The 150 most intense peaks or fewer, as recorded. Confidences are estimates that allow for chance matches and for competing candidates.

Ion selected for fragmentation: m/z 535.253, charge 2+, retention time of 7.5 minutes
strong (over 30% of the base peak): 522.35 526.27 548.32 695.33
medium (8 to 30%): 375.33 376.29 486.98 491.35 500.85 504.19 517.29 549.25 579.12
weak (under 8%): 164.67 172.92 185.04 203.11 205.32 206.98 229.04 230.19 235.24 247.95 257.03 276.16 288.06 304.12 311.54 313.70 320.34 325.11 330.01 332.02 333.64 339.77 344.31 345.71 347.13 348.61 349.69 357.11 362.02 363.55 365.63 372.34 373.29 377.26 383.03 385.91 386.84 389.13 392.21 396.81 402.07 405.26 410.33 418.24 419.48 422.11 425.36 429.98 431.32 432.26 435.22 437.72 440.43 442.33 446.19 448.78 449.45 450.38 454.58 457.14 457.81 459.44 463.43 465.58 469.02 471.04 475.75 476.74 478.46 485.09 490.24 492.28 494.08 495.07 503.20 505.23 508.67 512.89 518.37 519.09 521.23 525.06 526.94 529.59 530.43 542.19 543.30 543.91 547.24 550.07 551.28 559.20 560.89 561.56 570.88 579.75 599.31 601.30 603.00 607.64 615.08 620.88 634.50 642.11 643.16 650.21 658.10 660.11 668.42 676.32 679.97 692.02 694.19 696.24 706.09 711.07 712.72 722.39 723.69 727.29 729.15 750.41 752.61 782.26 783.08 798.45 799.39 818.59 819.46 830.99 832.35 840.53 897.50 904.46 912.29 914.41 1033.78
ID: GDDSFGDK[+229.1629] - high
Theoretical neutral mass: 1068.4927 Da; Intensity explained: 64%; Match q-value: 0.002; Protein's organism: Homo sapiens; Observed mass: 1068.491 Da
Marked peaks:
| m/z | ion |
|---|---|
| 376.29 | y(1) |
| 491.35 | y(2) |
| 548.32 | y(3) |
| 695.33 | y(4) |
| 449.45 | y(6)^2 |
| 288.06 | b(3) |
| 375.33 | b(4) |
| 522.35 | b(5) |
| 579.12 | b(6) |
| 694.19 | b(7) |
| 357.11 | b(4)-H2O |
| 504.19 | b(5)-H2O |
| 676.32 | b(7)-H2O |
| 347.13 | a(4) |
| 526.27 | precursor-H2O^2 |
| 377.26 | y(1) isotope |
| 492.28 | y(2) isotope |
| 505.23 | b(5)-H2O isotope |
| 549.25 | y(3) isotope |
| 696.24 | y(4) isotope |

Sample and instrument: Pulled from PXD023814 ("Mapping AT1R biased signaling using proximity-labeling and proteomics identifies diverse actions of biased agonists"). This one is from Homo sapiens. Sample conditions: material: cells (streptavidin-enriched proximity-labeled proteins); genotype: doxycycline-inducible AT1R-APEX overexpression; extract: biotin-streptavidin enrichment; method: TMT multiplexed labeling, Orbitrap. The peptides come from proteins digested with trypsin. The fragments were produced by CID. Fragments were measured at unit resolution, so match them within 0.5 m/z.